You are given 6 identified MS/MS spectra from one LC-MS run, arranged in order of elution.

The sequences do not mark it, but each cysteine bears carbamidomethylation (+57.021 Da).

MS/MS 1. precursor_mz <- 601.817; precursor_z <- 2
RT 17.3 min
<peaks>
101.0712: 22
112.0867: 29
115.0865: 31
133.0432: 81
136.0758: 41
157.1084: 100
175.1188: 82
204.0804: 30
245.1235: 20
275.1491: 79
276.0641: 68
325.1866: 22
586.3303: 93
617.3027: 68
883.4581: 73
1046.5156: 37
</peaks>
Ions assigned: 175.12: y1 +R; 586.33: y5; 883.46: y8 +PAE; 1046.52: y9 +Y; 617.30: b5; 157.11: y1-H2O; 245.12: y2-NH3; 325.19: int(PQV); 101.07: imm(Q); 112.09: imm(R-NH3); 136.08: imm(Y)
Candidates, best first:
1) RYPAEPQVSR 90%
Elemental formula: C52H83N17O16 | Neutral mass: 1201.619 Da | Order taken from the database: P3-E5, P6-S9

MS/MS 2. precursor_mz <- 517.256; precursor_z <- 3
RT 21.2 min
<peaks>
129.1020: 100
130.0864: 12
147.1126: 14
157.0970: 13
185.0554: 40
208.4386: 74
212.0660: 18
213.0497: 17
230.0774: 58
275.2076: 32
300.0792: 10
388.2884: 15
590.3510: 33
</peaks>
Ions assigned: 147.11: y1 +K; 275.21: y2 +K; 388.29: y3 +I; 590.35: y5 +SD; 230.08: b2 +DN; 129.10: y1-H2O; 130.09: y1-NH3; 212.07: b2-H2O; 213.05: b2-NH3; 300.08: b3-NH3
Candidates, best first:
1) DNSPSQTMVSDIKK 90%
Elemental formula: C63H108N18O25S | Neutral mass: 1548.746 Da | Order taken from the database: D1-N2, S3-V9, S10-D11

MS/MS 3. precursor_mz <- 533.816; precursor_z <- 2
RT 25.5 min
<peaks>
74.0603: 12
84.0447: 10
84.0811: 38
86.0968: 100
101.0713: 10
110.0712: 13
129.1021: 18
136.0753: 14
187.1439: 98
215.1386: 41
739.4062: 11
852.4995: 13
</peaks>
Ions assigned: 739.41: y6; 852.50: y7 +I; 215.14: b2 +TL; 129.10: y1-H2O; 74.06: a1; 187.14: a2; 84.08: imm(K-NH3); 86.10: imm(L/I); 110.07: imm(H)
Candidates, best first:
1) TLILDLHNK 90%
Elemental formula: C48H83N13O14 | Neutral mass: 1065.617 Da | Order taken from the database: T1-L2, L4-K9

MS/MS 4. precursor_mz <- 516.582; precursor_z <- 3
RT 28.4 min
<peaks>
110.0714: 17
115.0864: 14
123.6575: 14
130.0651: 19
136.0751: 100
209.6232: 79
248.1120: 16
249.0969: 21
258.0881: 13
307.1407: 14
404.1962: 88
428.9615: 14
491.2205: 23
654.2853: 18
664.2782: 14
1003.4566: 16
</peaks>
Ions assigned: 307.14: y2 +CK; 404.20: y3 +P; 491.22: y4 +S; 654.29: y5 +Y; 248.11: b2-H2O; 249.10: b2-NH3; 664.28: b5-H2O; 110.07: imm(H); 136.08: imm(Y)
Candidates, best first:
1) QHWETVLYSPCK 90%
Elemental formula: C70H102N18O20S | Neutral mass: 1546.724 Da | Order taken from the database: Q1-L7, C11-K12

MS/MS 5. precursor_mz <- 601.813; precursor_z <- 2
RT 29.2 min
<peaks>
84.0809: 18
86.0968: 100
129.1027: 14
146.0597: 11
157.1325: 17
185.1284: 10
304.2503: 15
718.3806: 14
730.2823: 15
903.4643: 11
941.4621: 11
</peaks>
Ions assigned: 718.38: y6; 903.46: y8 +GQ; 185.13: b2 +LA; 157.13: a2; 86.10: imm(L/I)
Candidates, best first:
1) LADGQALLMDR 90%
Elemental formula: C50H87N15O17S | Neutral mass: 1201.611 Da | Order taken from the database: L1-A2, G4-Q5, A6-R11

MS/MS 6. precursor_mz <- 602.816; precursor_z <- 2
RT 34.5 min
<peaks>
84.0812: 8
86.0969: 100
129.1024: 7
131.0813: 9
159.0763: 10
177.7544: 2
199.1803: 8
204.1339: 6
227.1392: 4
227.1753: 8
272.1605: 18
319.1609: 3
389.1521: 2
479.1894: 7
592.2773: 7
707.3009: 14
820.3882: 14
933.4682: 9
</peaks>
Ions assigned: 204.13: y2 +GK; 319.16: y3 +D; 479.19: y4 +C; 592.28: y5 +L; 707.30: y6 +D; 820.39: y7 +L; 933.47: y8 +L; 159.08: b2 +SA; 272.16: b3 +I; 129.10: y1-H2O; 131.08: a2; 199.18: int(IL-CO); 227.18: int(IL); 84.08: imm(K-NH3); 86.10: imm(L/I)
Candidates, best first:
1) SAILLDLCDGK 99%
Elemental formula: C51H89N13O18S | Neutral mass: 1203.617 Da | Order taken from the database: S1-A2, G10-K11

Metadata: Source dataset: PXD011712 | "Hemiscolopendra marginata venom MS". The sample is from Hemiscolopendra marginata. Proteomic characterisation of whole venom from two individual centipedes (Hemiscolopendra marginata). Each venom was trypsin-digested, spiked with E. coli protein standards and run in technical triplicate for label-free quantification. Experimental condition: material: whole venom; treatment: spiked with E. coli protein standards. The protease here was trypsin. Spectra were acquired on Q Exactive.